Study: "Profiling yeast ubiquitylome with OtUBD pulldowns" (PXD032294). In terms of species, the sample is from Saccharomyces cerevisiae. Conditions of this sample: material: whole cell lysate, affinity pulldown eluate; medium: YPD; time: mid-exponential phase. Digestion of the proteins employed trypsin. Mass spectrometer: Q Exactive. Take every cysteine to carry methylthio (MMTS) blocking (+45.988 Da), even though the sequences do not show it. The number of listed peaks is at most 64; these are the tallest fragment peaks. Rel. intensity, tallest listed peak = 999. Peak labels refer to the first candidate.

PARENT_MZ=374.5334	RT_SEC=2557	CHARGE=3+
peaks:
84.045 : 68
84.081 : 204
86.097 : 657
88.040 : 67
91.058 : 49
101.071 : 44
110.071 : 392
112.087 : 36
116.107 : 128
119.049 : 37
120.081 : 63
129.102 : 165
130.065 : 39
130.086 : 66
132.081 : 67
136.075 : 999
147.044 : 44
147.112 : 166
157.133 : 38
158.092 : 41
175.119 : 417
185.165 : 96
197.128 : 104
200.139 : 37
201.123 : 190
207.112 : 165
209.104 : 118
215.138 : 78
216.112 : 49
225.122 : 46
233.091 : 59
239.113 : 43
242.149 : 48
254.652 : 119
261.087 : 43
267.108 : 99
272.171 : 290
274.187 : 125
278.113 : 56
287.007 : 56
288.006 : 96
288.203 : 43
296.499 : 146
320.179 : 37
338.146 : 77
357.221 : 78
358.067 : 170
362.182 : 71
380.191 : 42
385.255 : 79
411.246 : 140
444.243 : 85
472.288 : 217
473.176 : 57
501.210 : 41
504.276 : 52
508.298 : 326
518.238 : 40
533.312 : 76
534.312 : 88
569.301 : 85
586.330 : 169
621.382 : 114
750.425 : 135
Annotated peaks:
y1+ +R 175.119
y2+ +V 274.187
y3+ +H 411.246
y4+ +P 508.298
y4++ 254.652
y5+ +I 621.382
y6+ +E 750.425
y7++ +H 444.243
y7+++ 296.499
y8+++ +A 320.179
b4+ 501.210
y1-NH3+ 158.092
a2+ 207.112
int. AH 209.104
int. HE-CO 239.113
int. HE 267.108
int. AHE 338.146
int. HEI-H2O 362.182
int. HEI 380.191
imm. E-H2O 84.045
imm. L/I 86.097
imm. H 110.071
imm. R-NH3 112.087
imm. Y 136.075
Match: YAHEIPHVR
Conf.: very strong, 99%
Mods: none
Calculated mass: 1120.5778 Da
Precursor mass error: +0.5 ppm
Matched intensity: 56%
Protein's organism: Saccharomyces cerevisiae
Residues the ladder does not order: none